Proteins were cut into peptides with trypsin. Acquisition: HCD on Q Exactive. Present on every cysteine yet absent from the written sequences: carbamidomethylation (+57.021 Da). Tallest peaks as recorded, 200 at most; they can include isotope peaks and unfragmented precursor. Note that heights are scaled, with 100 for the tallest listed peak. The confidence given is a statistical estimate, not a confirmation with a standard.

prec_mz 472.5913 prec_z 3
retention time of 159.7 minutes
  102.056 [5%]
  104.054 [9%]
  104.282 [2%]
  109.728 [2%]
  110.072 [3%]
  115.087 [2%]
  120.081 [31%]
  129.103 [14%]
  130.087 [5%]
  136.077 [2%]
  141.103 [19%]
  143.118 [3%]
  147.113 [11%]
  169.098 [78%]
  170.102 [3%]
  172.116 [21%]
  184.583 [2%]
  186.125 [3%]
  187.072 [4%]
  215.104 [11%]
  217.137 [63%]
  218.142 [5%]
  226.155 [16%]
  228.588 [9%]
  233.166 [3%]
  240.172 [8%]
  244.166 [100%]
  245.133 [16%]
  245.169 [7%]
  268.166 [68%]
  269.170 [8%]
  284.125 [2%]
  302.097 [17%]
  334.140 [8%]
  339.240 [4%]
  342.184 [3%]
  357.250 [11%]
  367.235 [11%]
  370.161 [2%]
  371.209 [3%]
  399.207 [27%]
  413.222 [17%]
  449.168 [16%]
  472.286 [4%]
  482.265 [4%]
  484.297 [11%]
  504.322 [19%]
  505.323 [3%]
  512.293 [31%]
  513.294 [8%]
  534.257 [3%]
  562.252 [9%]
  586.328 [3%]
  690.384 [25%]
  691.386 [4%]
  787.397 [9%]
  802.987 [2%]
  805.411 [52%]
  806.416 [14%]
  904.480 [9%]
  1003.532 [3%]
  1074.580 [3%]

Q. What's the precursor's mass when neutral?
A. First m/z − 1.00728, then × 3: 1414.752 Da.

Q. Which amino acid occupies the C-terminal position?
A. Lysine, K.

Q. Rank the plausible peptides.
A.
1. MIPAVVDGEFLPK | high, 99%

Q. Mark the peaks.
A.
147.113 y1
244.166 y2
357.250 y3
504.322 y4
690.384 y6
805.411 y7
904.480 y8
1074.580 y10
586.328 y11 2+
245.133 b2
342.184 b3
413.222 b4
512.293 b5
129.103 y1-H2O
130.087 y1-NH3
226.155 y2-H2O
339.240 y3-H2O
787.397 y7-H2O
217.137 a2
484.297 a5
141.103 int PA-CO
169.098 int PA
187.072 int GE
215.104 int VD
268.166 int PAV
302.097 int DGE
334.140 int GEF
367.235 int PAVV
449.168 int DGEF
482.265 int PAVVD
102.056 Imm-E
104.054 Imm-M
120.081 Imm-F
170.102 int PA iso1
218.142 a2 iso1
245.169 y2 iso1
269.170 int PAV iso1
505.323 y4 iso1
513.294 b5 iso1
691.386 y6 iso1
806.416 y7 iso1